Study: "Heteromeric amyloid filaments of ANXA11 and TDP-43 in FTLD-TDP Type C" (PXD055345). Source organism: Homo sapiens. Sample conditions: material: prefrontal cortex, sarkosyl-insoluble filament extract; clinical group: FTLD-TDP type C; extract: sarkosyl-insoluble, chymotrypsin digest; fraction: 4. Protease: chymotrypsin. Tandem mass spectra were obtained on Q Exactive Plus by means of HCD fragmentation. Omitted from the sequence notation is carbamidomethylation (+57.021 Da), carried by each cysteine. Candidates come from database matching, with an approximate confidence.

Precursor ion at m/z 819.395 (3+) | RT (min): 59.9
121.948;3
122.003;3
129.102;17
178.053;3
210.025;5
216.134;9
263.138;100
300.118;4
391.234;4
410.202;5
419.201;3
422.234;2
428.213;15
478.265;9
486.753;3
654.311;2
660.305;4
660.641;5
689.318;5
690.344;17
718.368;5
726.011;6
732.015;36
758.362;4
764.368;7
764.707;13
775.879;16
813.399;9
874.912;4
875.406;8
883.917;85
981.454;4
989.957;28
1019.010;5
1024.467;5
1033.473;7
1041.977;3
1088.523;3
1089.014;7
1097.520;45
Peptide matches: {"RRCKLEEMGFKDTDPDSKPF": 0.90}
Molecular formula: C105H166N30O34S2
Monoisotopic mass: 2455.1624 Da
Backbone bonds with an ion: 8 of 19
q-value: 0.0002
Marked peaks:
* 216.134 = internal SK
* 263.138 = y2+
* 300.118 = internal PDS
* 391.234 = y3+
* 422.234 = b6++
* 428.213 = internal PDSK
* 478.265 = y4+
* 486.753 = b7++
* 690.344 = y6+
* 718.368 = b11++
* 775.879 = b12++
* 874.912 = b14-H2O++
* 875.406 = b14-NH3++
* 883.917 = b14++
* 989.957 = b16++
* 1024.467 = b17-H2O++
* 1033.473 = b17++
* 1088.523 = b18-H2O++
* 1089.014 = b18-NH3++
* 1097.520 = b18++